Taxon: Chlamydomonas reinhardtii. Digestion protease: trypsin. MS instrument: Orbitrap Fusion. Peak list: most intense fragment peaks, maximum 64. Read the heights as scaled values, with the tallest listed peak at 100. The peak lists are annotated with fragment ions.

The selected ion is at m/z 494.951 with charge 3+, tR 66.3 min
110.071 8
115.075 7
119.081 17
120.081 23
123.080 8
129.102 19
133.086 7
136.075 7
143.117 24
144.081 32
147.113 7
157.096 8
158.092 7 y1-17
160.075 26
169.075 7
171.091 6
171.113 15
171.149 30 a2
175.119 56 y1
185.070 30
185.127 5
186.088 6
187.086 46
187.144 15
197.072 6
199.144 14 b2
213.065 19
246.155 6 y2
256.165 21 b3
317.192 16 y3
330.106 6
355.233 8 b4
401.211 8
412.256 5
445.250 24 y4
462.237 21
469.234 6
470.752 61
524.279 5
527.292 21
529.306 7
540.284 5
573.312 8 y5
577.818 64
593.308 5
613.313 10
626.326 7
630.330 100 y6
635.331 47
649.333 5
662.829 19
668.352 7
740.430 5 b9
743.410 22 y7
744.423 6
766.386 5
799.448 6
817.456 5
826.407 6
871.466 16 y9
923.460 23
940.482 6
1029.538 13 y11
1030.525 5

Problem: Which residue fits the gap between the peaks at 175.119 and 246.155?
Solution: The interval measures 71.036 and matches alanine (A), residue mass 71.037.

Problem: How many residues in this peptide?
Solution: A total of 16 residues.

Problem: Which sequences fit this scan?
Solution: VVGVVGTGAIGQQAAR
Conf.: almost certain